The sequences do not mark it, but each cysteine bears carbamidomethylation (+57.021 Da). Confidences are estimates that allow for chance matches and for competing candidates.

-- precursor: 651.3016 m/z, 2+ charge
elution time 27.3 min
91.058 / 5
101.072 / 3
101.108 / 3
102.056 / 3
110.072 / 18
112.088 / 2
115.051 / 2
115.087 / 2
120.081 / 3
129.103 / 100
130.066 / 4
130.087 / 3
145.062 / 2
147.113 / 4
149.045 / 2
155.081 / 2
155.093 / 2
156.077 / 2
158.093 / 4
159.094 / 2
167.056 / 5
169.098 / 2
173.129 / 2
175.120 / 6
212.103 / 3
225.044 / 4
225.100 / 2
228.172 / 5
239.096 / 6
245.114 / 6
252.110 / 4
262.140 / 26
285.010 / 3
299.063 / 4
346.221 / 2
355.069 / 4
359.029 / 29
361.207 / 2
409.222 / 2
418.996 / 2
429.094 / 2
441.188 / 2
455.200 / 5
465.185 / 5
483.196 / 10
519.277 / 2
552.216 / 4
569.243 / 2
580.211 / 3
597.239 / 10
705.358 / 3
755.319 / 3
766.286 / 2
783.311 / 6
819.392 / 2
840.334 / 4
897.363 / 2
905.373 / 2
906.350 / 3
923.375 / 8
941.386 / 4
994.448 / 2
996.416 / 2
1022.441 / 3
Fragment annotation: 262.140: y2, 361.207: y3, 519.277: y5, 705.358: y6, 819.392: y7, 115.051: b2, 483.196: b6, 597.239: b7, 783.311: b8, 840.334: b9, 941.386: b10, 245.114: y2-NH3, 465.185: b6-H2O, 580.211: b7-NH3, 766.286: b8-NH3, 923.375: b10-H2O, 1022.441: b11-H2O, 455.200: a6, 569.243: a7, 755.319: a8, 101.108: imm K, 110.072: imm H, 159.094: imm W
Putative peptide: GGSGSHNWGTVKD (prob. 99%)
Modified residues: none
Theoretical neutral mass: 1300.5796 Da
Share of listed intensity explained: 34%
Backbone bonds with an ion: 7 of 12
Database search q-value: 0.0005
Source protein: SERPINE1 mRNA-binding protein 1 (SERBP1, Q8NC51)
Precursor neutral mass: 1300.589 Da
Peptide ends: one end was not made by the enzyme

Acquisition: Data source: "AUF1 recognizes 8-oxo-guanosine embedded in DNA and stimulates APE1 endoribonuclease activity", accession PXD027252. This sample is of Homo sapiens origin. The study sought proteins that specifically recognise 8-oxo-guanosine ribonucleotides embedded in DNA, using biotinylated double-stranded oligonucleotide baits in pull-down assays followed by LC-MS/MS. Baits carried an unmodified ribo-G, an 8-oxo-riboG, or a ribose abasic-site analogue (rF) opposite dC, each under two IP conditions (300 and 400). Sample conditions: treatment: bait: dsDNA with 8-oxo-riboG. Enzyme: trypsin. Acquisition: HCD on Q Exactive.